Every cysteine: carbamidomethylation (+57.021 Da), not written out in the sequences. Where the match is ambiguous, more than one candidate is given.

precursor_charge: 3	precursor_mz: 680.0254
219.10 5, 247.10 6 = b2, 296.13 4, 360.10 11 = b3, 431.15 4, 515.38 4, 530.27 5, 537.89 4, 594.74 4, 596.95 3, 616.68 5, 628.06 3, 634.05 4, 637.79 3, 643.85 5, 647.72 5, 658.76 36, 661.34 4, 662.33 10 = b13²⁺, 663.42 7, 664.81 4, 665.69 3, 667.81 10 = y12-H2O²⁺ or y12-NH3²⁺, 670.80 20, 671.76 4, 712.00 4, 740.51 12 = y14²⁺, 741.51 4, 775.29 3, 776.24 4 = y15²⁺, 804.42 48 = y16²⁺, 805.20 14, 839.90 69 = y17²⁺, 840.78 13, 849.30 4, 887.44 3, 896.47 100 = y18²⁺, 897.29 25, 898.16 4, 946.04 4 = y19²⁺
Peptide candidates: {"M[+15.9949]VLAGAGALEHQEVVELAGK": "90%"}
PTMs: oxidation on M1 | Molecular formula: C88H148N24O29S | Calculated monoisotopic mass: 2037.0565 Da | Backbone bonds with an ion: 7 of 19 | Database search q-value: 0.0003 | Source protein: mitochondrial processing peptidase (KP509_02G110100, A0A8T2VL33) | Position in protein: 246-265 | Residues the ladder does not order: G7-E13, V14-K20

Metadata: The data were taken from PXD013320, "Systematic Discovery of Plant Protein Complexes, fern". The material is from Ceratopteris richardii. Sample conditions: run type: fraction series; material: frond extract; extract: native extract, size exclusion chromatography. Proteolysis was carried out with trypsin. The instrument used was Orbitrap Fusion. Fragment masses are of low resolution, good to about 0.5 m/z.